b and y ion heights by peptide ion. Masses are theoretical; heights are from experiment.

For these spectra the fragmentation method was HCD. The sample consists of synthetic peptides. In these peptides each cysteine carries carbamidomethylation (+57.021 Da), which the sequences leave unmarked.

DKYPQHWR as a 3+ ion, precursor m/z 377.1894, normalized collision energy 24
175.119 16 y1
244.129 11 b2
249.632 17 y3^2+
313.662 3 y4^2+
316.656 2 b5^2+
361.198 36 y2
362.188 100 y5^2+
385.185 3 b6^2+
407.193 17 b3
443.720 95 y6^2+
498.257 46 y3
504.245 4 b4
507.767 4 y7^2+
626.316 17 y4
632.304 4 b5
723.369 16 y5

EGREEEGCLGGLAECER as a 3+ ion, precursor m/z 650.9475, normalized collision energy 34
175.119 22 y1
187.071 3 b2
304.162 3 y2
332.640 2 y5^2+
394.164 2 b7^2+
464.192 24 y3
472.215 3 b4
474.180 5 b8^2+
593.235 38 y4
601.258 9 b5
664.272 89 y5
730.300 12 b6
777.356 17 y6
787.322 23 b7
834.377 36 y7
891.399 100 y8
947.352 40 b8
1004.483 18 y9
1060.436 4 b9
1117.458 7 b10
1174.479 23 b11

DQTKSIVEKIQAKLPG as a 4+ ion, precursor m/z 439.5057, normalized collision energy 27
173.092 89 y2
237.121 2 b4^2+
244.093 20 b2
286.176 9 y3
345.140 4 b3
361.557 19 y10^3+
399.252 3 y11^3+
414.271 3 y4
427.777 16 y8^2+
470.961 6 y13^3+
473.235 5 b4
485.308 7 y5
492.298 75 y9^2+
504.643 47 y14^3+
541.832 100 y10^2+
547.330 2 y15^3+
560.267 18 b5
598.374 6 y11^2+
613.367 8 y6
641.890 24 y12^2+
673.352 10 b6
726.451 9 y7
854.546 2 y8

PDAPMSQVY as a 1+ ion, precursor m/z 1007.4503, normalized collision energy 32
182.081 9 y1
213.087 32 b2
281.150 10 y2
284.124 100 b3
381.177 40 b4
409.208 4 y3
496.240 6 y4
512.217 54 b5
599.249 26 b6
724.333 63 y6
727.308 79 b7
795.371 16 y7
826.376 38 b8

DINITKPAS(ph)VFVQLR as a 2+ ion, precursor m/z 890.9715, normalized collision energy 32
175.119 11 y1
229.118 22 b2
288.203 5 y2
343.161 100 b3
416.262 10 y3
456.245 29 b4
515.330 7 y4
548.781 4 y9^2+
557.293 29 b5
612.829 10 y10^2+
662.398 11 y5
663.352 6 y11^2+
719.895 3 y12^2+
761.467 12 y6
776.916 6 y13^2+
782.441 2 b7
833.458 16 y14^2+
928.465 4 y7
1096.555 50 y9
1224.650 6 y10
1325.698 10 y11

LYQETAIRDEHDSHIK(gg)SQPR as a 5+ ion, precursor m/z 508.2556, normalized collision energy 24
277.155 33 b2
405.213 4 b3
421.746 12 y6^2+
440.225 6 y10^3+
483.239 36 y11^3+
487.262 15 y4
533.791 30 y8^2+
545.780 7 b9^2+
573.615 10 y13^3+
591.305 12 y9^2+
611.310 13 y14^3+
634.989 27 y15^3+
668.672 52 y16^3+
706.341 9 b6
711.686 100 y17^3+
729.400 7 y5
754.372 18 y18^3+

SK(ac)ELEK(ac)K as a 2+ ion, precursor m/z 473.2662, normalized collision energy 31
147.113 13 y1
258.145 59 b2
317.218 68 y2
387.187 29 b3
429.750 18 y6^2+
446.261 23 y3
500.271 3 b4
559.345 46 y4
629.314 1 b5
688.388 100 y5
858.493 4 y6

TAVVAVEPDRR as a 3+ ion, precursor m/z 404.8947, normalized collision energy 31
166.114 15 y2^2+
173.092 60 b2
175.119 26 y1
272.154 35 y4^2+
331.220 38 y2
336.675 6 y5^2+
371.229 2 b4
386.209 17 y6^2+
421.728 76 y7^2+
471.262 100 y8^2+
520.796 78 y9^2+
543.300 18 y4
556.315 18 y10^2+
672.342 6 y5
771.411 5 y6
842.448 9 y7
941.516 2 y8

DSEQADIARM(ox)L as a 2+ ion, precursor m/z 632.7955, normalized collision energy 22
132.102 2 y1
203.066 13 b2
279.137 31 y2
332.109 22 b3
435.238 50 y3
460.167 40 b4
467.245 22 y8^2+
493.731 12 b9^2+
506.276 100 y4
531.205 47 b5
531.766 25 y9^2+
567.248 45 b10^2+
575.282 5 y10^2+
619.360 40 y5
646.231 26 b6
734.387 94 y6
759.316 23 b7
805.424 92 y7
830.353 12 b8
933.482 35 y8
986.454 24 b9
1062.525 4 y9
1133.489 4 b10

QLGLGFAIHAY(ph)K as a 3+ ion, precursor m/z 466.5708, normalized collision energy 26
147.113 4 y1
242.150 4 b2
299.623 20 y4^2+
356.165 7 y5^2+
390.142 4 y2
391.683 11 y6^2+
461.180 16 y3
465.218 11 y7^2+
493.728 100 y8^2+
550.270 8 y9^2+
578.781 51 y10^2+
598.238 34 y4
626.300 1 b11^2+
635.323 5 y11^2+
711.323 12 y5
929.428 2 y7
986.450 9 y8

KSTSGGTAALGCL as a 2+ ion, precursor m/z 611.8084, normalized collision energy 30
132.102 18 y1
216.134 3 b2
292.133 91 y2
317.182 3 b3
345.674 5 b8^2+
349.154 46 y3
381.193 23 b9^2+
404.214 3 b4
437.735 18 b10^2+
461.235 3 b5
462.238 21 y4
466.246 13 b11^2+
518.257 4 b6
533.275 8 y5
546.261 5 b12^2+
604.312 2 y6
619.305 9 b7
690.342 26 b8
761.379 100 b9
762.381 26 y8
819.403 2 y9
874.463 87 b10
931.484 68 b11
1091.515 17 b12

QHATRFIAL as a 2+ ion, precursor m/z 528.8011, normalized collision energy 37
132.102 20 y1
203.139 13 y2
266.125 5 b2
297.659 2 b5^2+
337.162 2 b3
371.193 1 b6^2+
463.254 10 b8^2+
464.772 9 y8^2+
594.311 2 b5
619.393 6 y5
720.440 26 y6
741.379 2 b6
791.477 100 y7
925.500 1 b8
928.536 6 y8